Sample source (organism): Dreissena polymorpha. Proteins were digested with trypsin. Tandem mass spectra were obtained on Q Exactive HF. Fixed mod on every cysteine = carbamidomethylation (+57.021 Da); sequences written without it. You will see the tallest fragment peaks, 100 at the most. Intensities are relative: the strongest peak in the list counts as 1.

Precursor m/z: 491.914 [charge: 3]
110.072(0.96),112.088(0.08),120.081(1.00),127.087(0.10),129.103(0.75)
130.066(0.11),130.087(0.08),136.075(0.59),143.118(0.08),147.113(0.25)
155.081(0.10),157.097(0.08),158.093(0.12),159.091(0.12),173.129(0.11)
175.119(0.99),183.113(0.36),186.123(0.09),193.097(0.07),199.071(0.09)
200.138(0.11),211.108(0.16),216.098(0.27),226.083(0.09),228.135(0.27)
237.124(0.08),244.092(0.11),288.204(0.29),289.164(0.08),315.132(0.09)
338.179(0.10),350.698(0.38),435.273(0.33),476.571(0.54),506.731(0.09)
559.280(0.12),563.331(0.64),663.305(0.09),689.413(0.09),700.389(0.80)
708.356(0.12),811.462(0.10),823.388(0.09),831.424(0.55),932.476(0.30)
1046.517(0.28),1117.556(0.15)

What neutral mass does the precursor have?
Subtract 1.00728 from the m/z and multiply the result by 3: 1472.720 Da.

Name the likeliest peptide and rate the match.
LNEANTMHQFLR
Confidence: 0.99

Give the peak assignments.
175.119	y1
288.204	y2
435.273	y3
563.331	y4
700.389	y5
350.698	y5²⁺
831.424	y6
932.476	y7
1046.517	y8
1117.556	y9
559.280	y9²⁺
228.135	b2
158.093	y1-NH3
211.108	b2-NH3
200.138	a2
216.098	int. NT
226.083	int. NE-H2O
244.092	int. NE
315.132	int. NEA
110.072	immonium H
112.088	immonium R-NH3
120.081	immonium F

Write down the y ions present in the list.
y1, y2, y3, y4, y5, y6, y7, y8 and y9.

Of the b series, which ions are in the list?
b2.

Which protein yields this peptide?
SH3 domain-containing protein (DPMN_194384, A0A9D3XYY4), residues 1411 to 1422; the same sequence is also encoded elsewhere (other genes: 2).